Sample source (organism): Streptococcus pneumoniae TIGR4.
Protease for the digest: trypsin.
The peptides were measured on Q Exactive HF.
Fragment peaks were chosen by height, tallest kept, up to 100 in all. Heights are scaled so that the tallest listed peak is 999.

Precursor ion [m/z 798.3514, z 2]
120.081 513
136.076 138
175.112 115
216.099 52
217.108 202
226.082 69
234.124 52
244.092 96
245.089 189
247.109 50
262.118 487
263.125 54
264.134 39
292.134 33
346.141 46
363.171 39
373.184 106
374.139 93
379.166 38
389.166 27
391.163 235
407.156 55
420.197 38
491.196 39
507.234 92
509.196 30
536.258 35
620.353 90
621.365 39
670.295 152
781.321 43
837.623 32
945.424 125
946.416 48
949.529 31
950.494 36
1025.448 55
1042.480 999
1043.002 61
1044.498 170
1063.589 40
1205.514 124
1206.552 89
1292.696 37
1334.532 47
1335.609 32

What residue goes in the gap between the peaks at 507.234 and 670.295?
The spacing comes out at 163.061. That corresponds to tyrosine (Y), residue mass 163.063.

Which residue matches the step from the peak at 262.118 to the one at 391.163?
They sit 129.045 apart, and that matches glutamate (E) (residue mass 129.043).

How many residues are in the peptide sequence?
It has 13 residues.

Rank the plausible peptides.
#1 FNEYPFQYSGGMR (99%)

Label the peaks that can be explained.
y9 1042.480; F immonium 120.081; b2 262.118; b3 391.163; b2-17 245.089; y6 670.295; Y immonium 136.076; y8 945.424; internal PFQ 373.184; internal NE 244.092; b3-17 374.139; y5 507.234; internal NE-18 226.082; internal NEY 407.156; y9-17 1025.448; a2 234.124; internal NE-28 216.099; b6-17 781.321; a3 363.171; y4 420.197

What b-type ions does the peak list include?
b2 and b3.